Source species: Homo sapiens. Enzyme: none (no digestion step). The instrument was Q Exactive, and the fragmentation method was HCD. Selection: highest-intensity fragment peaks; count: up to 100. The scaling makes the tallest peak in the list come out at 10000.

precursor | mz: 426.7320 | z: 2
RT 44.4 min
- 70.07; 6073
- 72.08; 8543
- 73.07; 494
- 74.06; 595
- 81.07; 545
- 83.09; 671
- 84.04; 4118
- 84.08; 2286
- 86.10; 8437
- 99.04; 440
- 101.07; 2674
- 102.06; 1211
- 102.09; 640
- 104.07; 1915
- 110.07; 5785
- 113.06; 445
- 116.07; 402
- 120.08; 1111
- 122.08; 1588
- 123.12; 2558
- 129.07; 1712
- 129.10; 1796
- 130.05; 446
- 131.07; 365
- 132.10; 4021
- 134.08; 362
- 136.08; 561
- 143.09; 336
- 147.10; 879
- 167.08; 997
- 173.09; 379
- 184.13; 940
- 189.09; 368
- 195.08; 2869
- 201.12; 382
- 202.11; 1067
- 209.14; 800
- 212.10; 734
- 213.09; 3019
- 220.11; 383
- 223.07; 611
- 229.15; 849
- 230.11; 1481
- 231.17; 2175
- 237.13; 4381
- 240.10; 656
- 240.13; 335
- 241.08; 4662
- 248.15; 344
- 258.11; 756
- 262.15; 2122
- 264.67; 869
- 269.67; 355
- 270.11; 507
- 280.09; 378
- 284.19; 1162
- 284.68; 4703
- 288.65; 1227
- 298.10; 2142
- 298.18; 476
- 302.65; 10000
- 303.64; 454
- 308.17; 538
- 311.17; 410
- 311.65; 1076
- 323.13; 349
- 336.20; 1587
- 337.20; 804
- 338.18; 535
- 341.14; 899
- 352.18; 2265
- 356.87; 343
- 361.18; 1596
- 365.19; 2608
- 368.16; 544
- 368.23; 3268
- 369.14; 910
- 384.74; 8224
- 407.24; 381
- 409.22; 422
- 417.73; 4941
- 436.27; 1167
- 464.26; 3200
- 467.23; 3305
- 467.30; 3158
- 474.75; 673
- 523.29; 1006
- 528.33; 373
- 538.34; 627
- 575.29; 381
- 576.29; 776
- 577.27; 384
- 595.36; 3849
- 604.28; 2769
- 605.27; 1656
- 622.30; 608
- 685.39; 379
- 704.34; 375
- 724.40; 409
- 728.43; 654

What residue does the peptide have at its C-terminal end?
Leucine or isoleucine, L/I.

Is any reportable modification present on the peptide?
No reportable modification.

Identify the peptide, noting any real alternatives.
QEGAVHVL
Posterior probability: 99%

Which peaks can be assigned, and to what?
m/z 72.08: V immonium
m/z 84.04: E-H2O immonium
m/z 86.10: L/I immonium
m/z 101.07: a1
m/z 102.06: E immonium
m/z 110.07: H immonium
m/z 129.07: internal GA
m/z 132.10: y1
m/z 209.14: internal VH-CO
m/z 230.11: a2
m/z 231.17: y2
m/z 237.13: internal VH
m/z 240.10: b2-H2O
m/z 241.08: b2-NH3
m/z 258.11: b2
m/z 269.67: y5 2+
m/z 298.10: b3-NH3
m/z 298.18: y6 2+
m/z 302.65: b6-H2O 2+
m/z 308.17: internal AVH
m/z 311.65: b6 2+
m/z 336.20: internal VHV
m/z 352.18: b7-H2O 2+
m/z 361.18: b7 2+
m/z 365.19: internal GAVH
m/z 368.16: b4-H2O
m/z 368.23: y3
m/z 369.14: b4-NH3
m/z 407.24: internal AVHV
m/z 417.73: precursor-H2O 2+
m/z 467.23: b5-H2O
m/z 467.30: y4
m/z 538.34: y5
m/z 595.36: y6
m/z 604.28: b6-H2O
m/z 605.27: b6-NH3
m/z 622.30: b6
m/z 704.34: b7-NH3
m/z 724.40: y7

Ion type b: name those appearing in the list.
b2, b6 and b7.

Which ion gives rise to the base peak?
The ion observed at m/z 302.65 is b6-H2O 2+. It represents the first 6 residues (QEGAVH), charge 2+ after loss of water.

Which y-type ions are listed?
y1, y2, y3, y4, y5, y6 and y7.

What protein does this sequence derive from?
Sorting nexin-14 (SNX14, Q9Y5W7), residues 356 to 363.